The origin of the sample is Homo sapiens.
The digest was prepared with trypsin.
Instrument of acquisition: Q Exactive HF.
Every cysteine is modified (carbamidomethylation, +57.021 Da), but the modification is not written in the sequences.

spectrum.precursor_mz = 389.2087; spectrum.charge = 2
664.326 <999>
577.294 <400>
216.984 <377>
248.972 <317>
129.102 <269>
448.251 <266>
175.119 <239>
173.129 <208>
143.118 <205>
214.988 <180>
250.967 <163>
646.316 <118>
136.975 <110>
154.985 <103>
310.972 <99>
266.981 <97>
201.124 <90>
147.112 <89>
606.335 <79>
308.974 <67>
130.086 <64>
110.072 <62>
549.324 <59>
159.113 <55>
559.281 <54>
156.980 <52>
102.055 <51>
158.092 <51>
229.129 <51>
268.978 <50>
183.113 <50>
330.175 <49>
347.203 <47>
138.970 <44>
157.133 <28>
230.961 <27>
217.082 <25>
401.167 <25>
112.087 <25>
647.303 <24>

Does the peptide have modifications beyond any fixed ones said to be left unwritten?
No modifications to list.

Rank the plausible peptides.
1. ISETTAR: secure

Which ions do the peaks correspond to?
175.119: y1 | 347.203: y3 | 448.251: y4 | 577.294: y5 | 664.326: y6 | 201.124: b2 | 158.092: y1-NH3 | 229.129: y2-NH3 | 330.175: y3-NH3 | 559.281: y5-H2O | 646.316: y6-H2O | 647.303: y6-NH3 | 183.113: b2-H2O | 173.129: a2 | 217.082: SE internal | 102.055: imm(E) | 112.087: imm(R-NH3)

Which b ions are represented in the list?
b2.

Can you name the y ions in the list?
y1, y3, y4, y5 and y6.

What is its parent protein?
ATP-dependent 6-phosphofructokinase, liver type (PFKL, P17858), residues 145 to 151.

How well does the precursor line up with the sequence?
Compared with the calculated m/z (389.2087), the error amounts to 0.0 ppm.